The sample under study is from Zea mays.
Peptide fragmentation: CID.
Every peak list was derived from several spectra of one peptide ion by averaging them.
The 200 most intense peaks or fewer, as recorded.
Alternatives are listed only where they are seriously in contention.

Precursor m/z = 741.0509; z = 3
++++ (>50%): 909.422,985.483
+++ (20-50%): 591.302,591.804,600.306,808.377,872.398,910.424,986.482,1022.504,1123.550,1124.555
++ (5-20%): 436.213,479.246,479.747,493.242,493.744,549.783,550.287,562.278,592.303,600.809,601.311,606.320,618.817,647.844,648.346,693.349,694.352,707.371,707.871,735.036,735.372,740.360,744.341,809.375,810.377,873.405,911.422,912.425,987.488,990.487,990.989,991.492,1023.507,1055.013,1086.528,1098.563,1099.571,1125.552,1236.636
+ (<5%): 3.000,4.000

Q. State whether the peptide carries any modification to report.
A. No modification to report.

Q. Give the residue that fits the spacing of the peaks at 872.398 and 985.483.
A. The residue mass of leucine or isoleucine (L/I) is 113.084, which matches the gap of 113.085.

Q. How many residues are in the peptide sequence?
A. A total of 21 residues.

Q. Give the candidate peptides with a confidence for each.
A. IQTDKDNGIITITDSGIGMTK, firm, 99%

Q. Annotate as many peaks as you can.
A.
- 436.213: y4
- 493.242: b9++
- 493.744: b9++ isotope
- 549.783: b10++
- 550.287: b10++ isotope
- 562.278: y11++
- 591.302: b11-H2O++
- 591.804: b11-H2O++ isotope
- 592.303: b11-H2O++ 2nd isotope
- 600.306: b11++
- 600.809: b11++ isotope
- 601.311: b11++ 2nd isotope
- 606.320: y6
- 618.817: y12++
- 647.844: b12-H2O++
- 648.346: b12-H2O++ isotope
- 693.349: y7
- 694.352: y7 isotope
- 707.371: b13++
- 707.871: b13++ isotope
- 735.036: precursor-H2O+++
- 735.372: precursor-H2O+++ isotope
- 808.377: y8
- 809.375: y8 isotope
- 810.377: y8 2nd isotope
- 872.398: b8
- 873.405: b8 isotope
- 909.422: y9
- 910.424: y9 isotope
- 911.422: y9 2nd isotope
- 912.425: y9 3rd isotope
- 985.483: b9
- 986.482: b9 isotope
- 987.488: b9 2nd isotope
- 990.487: y19++
- 990.989: y19++ isotope
- 991.492: y19++ 2nd isotope
- 1022.504: y10
- 1023.507: y10 isotope
- 1098.563: b10
- 1099.571: b10 isotope
- 1123.550: y11
- 1124.555: y11 isotope
- 1125.552: y11 2nd isotope
- 1236.636: y12

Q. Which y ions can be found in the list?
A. y4, y6, y7, y8, y9, y10, y11, y12 and y19.